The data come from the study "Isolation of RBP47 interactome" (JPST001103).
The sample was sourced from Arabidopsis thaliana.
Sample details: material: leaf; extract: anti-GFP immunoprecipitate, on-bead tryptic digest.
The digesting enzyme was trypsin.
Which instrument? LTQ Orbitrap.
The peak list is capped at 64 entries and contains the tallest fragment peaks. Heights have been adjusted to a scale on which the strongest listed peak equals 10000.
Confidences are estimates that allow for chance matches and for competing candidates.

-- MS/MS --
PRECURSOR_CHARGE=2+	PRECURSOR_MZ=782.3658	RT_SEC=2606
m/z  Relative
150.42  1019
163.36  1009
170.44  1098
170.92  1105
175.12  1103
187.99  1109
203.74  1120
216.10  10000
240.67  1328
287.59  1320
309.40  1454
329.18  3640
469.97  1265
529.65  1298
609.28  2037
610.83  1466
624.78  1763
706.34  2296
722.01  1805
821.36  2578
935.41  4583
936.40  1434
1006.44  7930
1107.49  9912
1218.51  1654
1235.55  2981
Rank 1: TNIQTANDDESLSR
Confidence in the match: near certain, 99%
Mods: none; Elemental formula: C61H102N20O28; Calculated monoisotopic mass: 1562.7172 Da; Intensity explained: 71%; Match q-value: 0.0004; Order taken from the database: T1-N2, D9-S13
Fragment assignments: y(1) = 175.12, y(6) = 706.34, y(7) = 821.36, y(8) = 935.41, y(9) = 1006.44, y(10) = 1107.49, y(11) = 1235.55, b(2) = 216.10, b(3) = 329.18, y(11)-NH3 = 1218.51, y(11)-H2O++ = 609.28